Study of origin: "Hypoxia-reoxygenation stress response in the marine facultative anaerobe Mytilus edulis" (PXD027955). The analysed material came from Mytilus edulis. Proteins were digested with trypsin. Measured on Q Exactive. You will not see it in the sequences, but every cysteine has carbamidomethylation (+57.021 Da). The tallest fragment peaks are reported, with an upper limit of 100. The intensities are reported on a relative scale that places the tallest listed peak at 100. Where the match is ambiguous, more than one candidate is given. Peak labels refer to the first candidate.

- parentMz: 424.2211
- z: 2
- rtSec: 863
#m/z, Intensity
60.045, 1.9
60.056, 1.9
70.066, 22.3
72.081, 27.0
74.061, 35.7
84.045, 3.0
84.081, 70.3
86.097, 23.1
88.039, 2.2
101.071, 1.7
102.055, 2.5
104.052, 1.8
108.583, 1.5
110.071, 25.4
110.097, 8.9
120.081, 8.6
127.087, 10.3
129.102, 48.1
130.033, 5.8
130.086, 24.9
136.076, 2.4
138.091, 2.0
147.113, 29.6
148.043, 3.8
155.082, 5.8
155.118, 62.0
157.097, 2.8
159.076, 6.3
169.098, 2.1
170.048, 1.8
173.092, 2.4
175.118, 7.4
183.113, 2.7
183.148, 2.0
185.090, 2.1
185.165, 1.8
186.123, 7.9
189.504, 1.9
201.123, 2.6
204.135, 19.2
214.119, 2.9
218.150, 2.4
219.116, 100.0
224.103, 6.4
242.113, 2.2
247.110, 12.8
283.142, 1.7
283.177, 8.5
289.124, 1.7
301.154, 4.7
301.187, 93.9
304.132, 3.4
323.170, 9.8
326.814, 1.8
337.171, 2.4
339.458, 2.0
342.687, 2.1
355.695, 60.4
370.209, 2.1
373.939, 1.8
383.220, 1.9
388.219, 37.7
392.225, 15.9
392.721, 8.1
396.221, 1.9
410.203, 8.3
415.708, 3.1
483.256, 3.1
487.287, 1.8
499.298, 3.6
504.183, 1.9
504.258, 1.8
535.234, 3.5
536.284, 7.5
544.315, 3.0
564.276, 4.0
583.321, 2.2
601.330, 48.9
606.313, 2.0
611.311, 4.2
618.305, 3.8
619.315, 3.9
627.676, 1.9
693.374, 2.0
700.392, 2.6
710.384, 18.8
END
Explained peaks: y1 +K at 147.113; y2 +G at 204.135; y3 +P at 301.187; y4 +S at 388.219; y5 +V at 487.287; y7 +GG at 601.330; y8 +V at 700.392; b2 +M[Oxidation]V at 247.110; b3 +G at 304.132; y1-H2O at 129.102; y1-NH3 at 130.086; y2-H2O at 186.123; y3-H2O at 283.177; y4-H2O at 370.209; y7-H2O at 583.321; b2-CH4SO at 183.113; b5-CH4SO at 396.221; b6-CH4SO at 483.256; a2 at 219.116; parent-NH3++ at 415.708; internal PG-CO at 127.087; internal PG at 155.082; internal VG at 157.097; internal SP at 185.090; internal VGG at 214.119; internal SPG-H2O at 224.103; internal SPG at 242.113; imm(S) at 60.045; imm(P) at 70.066; imm(V) at 72.081; imm(K-NH3) at 84.081; imm(M) at 104.052
Best hit: M[Oxidation]VGGVSPGK
Estimated confidence: very strong
Lower-ranked matches: none found
Modified residues: oxidation on M1
Monoisotopic mass: 846.4269 Da
Precursor mass error: +0.8 ppm
Taxon: Mytilus edulis